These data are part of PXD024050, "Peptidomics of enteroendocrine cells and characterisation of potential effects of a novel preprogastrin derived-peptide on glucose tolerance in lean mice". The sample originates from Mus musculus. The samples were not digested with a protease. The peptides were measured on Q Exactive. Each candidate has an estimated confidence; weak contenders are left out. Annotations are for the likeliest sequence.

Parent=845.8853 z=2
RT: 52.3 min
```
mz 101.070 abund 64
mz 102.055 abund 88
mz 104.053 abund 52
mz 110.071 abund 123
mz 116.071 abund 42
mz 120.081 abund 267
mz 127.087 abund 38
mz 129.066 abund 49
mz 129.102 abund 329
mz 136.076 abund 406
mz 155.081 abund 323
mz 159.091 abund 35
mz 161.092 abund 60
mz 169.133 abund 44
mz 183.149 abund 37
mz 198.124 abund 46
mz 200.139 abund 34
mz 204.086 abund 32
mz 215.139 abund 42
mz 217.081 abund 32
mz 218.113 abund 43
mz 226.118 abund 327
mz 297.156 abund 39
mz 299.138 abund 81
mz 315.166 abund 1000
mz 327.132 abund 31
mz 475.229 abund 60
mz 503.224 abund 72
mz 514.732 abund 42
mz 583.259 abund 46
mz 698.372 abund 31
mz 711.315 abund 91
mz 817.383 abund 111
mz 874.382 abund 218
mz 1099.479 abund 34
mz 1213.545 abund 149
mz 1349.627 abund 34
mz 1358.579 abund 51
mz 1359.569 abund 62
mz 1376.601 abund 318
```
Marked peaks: 161.092: y2 +AA; 218.113: y3 +G; 315.166: y4 +P; 817.383: y10; 874.382: b8; 1213.545: b13; 1376.601: b14 +Y; 297.156: y4-H2O; 1358.579: b14-H2O; 1359.569: b14-NH3; 127.087: internal-PG-CO; 129.066: internal-GA; 155.081: internal-PG; 198.124: internal-QP-CO; 226.118: internal-QP; 503.224: internal-PGAGGY; 583.259: internal-PGAWGN; 101.070: immonium Q; 136.076: immonium Y; 159.091: immonium W
Peptide candidates:
* YPGAWGNQPGAGGYPGAA (0.90)
Formula: C77H103N21O23
Calculated mass: 1689.7536 Da
Precursor error: +1.5 ppm
Intensity explained: 69%
Bond coverage: 5 of 17
Protein: Galectin-3 (Lgals3, P16110)
Species: Mus musculus
Measured neutral mass: 1689.756 Da
Order taken from the database: Y1-Q8, P9-G13